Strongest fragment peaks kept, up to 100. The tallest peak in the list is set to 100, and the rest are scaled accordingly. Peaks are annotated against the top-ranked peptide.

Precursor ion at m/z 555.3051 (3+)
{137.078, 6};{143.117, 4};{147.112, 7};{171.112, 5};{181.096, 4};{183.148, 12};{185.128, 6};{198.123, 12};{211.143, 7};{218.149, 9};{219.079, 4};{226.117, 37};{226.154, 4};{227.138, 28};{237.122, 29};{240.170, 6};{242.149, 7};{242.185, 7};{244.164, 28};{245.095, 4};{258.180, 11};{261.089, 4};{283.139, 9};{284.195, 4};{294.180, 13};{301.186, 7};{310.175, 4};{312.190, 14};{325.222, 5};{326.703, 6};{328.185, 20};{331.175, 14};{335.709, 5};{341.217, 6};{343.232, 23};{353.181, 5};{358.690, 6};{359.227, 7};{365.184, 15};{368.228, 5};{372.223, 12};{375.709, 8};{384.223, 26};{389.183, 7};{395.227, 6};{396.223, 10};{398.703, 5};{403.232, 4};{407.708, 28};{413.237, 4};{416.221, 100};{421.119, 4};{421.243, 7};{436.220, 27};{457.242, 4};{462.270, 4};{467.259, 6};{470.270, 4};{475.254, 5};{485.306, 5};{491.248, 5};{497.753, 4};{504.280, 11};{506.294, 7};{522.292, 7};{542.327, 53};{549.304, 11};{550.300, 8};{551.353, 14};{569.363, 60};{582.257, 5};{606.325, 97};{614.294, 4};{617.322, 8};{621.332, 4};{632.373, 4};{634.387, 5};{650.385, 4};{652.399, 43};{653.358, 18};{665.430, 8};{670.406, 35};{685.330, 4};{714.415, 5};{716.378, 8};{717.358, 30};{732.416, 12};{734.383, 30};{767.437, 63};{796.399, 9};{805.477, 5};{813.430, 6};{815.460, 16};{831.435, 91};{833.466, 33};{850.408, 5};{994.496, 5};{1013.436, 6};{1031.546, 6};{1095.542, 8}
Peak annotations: 147.112 = y1 +K, 218.149 = y2 +A, 365.184 = y3 +M(ox), 436.220 = y4 +A, 549.304 = y5 +L, 606.325 = y6 +G, 734.383 = y7 +Q, 831.435 = y8 +P, 416.221 = y8++, 994.496 = y9 +Y, 497.753 = y9++, 1095.542 = y10 +T, 242.185 = b2 +KL, 343.232 = b3 +T, 569.363 = b5 +P(ox)I, 670.406 = b6 +T, 335.709 = b6++, 833.466 = b7 +Y, 301.186 = y3-CH4SO, 372.223 = y4-CH4SO, 485.306 = y5-CH4SO, 542.327 = y6-CH4SO, 717.358 = y7-NH3, 767.437 = y8-CH4SO, 384.223 = y8-CH4SO++, 407.708 = y8-NH3++, 1031.546 = y10-CH4SO, 325.222 = b3-H2O, 551.353 = b5-H2O, 652.399 = b6-H2O, 326.703 = b6-H2O++, 815.460 = b7-H2O, 805.477 = a7, 143.117 = int. GL-CO, 171.112 = int. GL, 185.128 = int. LA, 198.123 = int. PQ-CO, 219.079 = int. AM(ox), 226.117 = int. PQ, 227.138 = int. P(ox)I, 242.149 = int. GLA, 283.139 = int. PQG, 310.175 = int. LTP(ox)-H2O, 328.185 = int. LTP(ox), 389.183 = int. YPQ, 396.223 = int. PQGL, 467.259 = int. PQGLA, 475.254 = int. ITYP, 491.248 = int. P(ox)ITY, 614.294 = int. PQGLAM(ox)
Likeliest peptide: KLTP(ox)ITYPQGLAM(ox)AK
Reliability: favoured, 70%
Close rivals: none found
Precursor neutral mass: 1662.893 Da

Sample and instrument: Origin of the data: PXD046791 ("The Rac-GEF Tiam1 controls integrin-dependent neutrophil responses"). Source species: Mus musculus. The study asks how the Rac-GEF Tiam1 controls neutrophil adhesion, migration and effector responses. Proteins binding nucleotide-free GST-Rac1-G15A were pulled down from fMLP-stimulated wild type and Tiam1 knockout mouse neutrophils and identified by mass spectrometry. The sample: material: neutrophils; treatment: fMLP; bait GST-Rac1-G15A; extract: GST-Rac1-G15A pull-down, high-pH reversed-phase fractions. Enzyme used for proteolysis: trypsin. Note that the data were acquired on Orbitrap Fusion Lumos with HCD fragmentation.